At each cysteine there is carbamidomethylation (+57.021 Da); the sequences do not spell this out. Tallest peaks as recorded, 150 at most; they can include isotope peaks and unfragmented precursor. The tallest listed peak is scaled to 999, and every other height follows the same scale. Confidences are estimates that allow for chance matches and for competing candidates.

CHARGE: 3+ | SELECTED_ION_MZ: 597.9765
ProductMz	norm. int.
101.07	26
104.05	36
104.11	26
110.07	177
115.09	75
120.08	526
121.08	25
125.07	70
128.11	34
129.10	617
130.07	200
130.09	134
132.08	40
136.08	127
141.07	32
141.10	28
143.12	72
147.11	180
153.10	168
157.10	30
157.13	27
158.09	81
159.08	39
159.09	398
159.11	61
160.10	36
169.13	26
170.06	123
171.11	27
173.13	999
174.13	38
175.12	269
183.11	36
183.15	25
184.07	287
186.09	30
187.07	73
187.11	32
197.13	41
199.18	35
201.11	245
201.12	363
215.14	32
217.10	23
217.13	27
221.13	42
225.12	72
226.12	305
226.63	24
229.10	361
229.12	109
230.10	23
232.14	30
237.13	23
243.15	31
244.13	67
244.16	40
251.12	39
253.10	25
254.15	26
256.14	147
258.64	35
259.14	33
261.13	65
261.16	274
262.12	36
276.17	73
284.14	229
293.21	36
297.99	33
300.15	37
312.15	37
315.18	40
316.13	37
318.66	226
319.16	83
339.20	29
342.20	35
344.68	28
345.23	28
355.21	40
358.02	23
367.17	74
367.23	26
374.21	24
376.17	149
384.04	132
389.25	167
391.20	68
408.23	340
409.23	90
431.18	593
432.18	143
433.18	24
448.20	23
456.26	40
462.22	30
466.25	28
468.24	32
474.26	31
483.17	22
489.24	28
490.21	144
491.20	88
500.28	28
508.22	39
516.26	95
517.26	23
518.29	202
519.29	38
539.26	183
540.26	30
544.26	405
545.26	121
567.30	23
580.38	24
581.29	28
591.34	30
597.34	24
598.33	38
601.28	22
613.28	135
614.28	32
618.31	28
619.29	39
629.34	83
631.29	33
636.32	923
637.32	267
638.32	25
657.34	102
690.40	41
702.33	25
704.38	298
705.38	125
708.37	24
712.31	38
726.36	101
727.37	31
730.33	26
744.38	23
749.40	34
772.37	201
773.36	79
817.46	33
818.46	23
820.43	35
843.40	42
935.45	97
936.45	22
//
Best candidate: SLPWM(ox)IIDALPMFNK
Match confidence: 99%
Elemental formula: C84H130N18O21S2
Precursor mass error: -1.3 ppm
Matched intensity: 53%
Backbone bonds with an ion: 9 of 14
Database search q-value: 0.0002
From protein: C-4 methylsterol oxidase (NCU06402, V5INY4)
Protein positions: 70-84
Protein's organism: Neurospora crassa
Order taken from the database: S1-L2, P3-M5, I6-D8
Annotation: [(104.05, "imm M"), (120.08, "imm F"), (121.08, "imm F iso1"), (129.10, "y(1)-H2O"), (130.09, "y(1)-NH3"), (147.11, "y(1)"), (159.09, "imm W"), (160.10, "imm W iso1"), (173.13, "a(2)"), (174.13, "a(2) iso1"), (183.11, "b(2)-H2O"), (201.12, "b(2)"), (243.15, "y(2)-H2O"), (244.13, "y(2)-NH3"), (261.16, "y(2)"), (300.15, "int(IDA)"), (318.66, "y(5) 2+"), (319.16, "y(5) 2+ iso1"), (342.20, "int(IID)"), (376.17, "int(PMF)"), (391.20, "y(3)-NH3"), (408.23, "y(3)"), (409.23, "y(3) iso1"), (431.18, "int(PWM(ox))"), (432.18, "int(PWM(ox)) iso1"), (466.25, "b(4)-H2O"), (489.24, "int(M(ox)IID)"), (490.21, "int(PMFN)"), (516.26, "y(9)-NH3 2+"), (539.26, "y(4)"), (540.26, "y(4) iso1"), (544.26, "int(LPWM(ox))"), (545.26, "int(LPWM(ox)) iso1"), (613.28, "b(5)-H2O"), (614.28, "b(5)-H2O iso1"), (619.29, "y(5)-NH3"), (631.29, "b(5)"), (636.32, "y(5)"), (637.32, "y(5) iso1"), (749.40, "y(6)"), (772.37, "int(PWM(ox)IID)"), (820.43, "y(7)")]

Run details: Source species: Neurospora crassa. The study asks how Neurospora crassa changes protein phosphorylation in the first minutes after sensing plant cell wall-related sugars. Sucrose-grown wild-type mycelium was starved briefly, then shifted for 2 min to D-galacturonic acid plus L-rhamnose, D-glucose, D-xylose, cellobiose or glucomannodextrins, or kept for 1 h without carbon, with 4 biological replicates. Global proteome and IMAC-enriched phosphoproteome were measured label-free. Experimental condition: strain: FGSC 2489; genotype: wild type; medium: Vogel's salts, pre-grown on 2% sucrose; treatment: D-galacturonic acid + L-rhamnose; dose: 1 mM each; time: 2 minute. The peptides result from digestion with trypsin. The experiment used Q Exactive as its mass spectrometer.